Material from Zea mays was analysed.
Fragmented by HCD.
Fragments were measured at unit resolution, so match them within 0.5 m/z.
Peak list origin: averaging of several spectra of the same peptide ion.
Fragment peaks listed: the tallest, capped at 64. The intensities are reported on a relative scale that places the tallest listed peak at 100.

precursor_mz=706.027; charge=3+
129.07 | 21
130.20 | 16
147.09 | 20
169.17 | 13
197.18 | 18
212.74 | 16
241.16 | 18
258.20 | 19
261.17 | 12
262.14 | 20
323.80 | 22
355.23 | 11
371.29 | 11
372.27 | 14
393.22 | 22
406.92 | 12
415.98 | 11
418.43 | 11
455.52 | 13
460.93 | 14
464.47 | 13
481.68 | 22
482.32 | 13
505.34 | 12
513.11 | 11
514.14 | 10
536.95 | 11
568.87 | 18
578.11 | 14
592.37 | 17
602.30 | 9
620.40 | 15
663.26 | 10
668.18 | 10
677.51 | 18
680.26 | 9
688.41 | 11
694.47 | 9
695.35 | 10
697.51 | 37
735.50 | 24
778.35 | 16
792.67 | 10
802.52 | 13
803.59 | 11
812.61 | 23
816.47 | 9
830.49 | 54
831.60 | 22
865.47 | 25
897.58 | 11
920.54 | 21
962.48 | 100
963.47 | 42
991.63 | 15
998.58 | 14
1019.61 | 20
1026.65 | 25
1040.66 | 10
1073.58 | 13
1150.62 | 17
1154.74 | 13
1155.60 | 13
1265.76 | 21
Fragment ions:
147.09 → y1
241.16 → b2-NH3
258.20 → b2
262.14 → y2
323.80 → b6^2
355.23 → b3
372.27 → b7^2
415.98 → b8^2
464.47 → b9^2
481.68 → y10^2
505.34 → y5
536.95 → y11-H2O^2
568.87 → b11-H2O^2
578.11 → b11^2
592.37 → y6
778.35 → y8
802.52 → a8
830.49 → b8
831.60 → b8 13C
865.47 → y9
962.48 → y10
963.47 → y10 13C
1026.65 → b10
1154.74 → b11
Ranked matches:
1. TRPPPPPSPVQPSADSSGVDK: near certain
Molecular formula: C91H146N26O32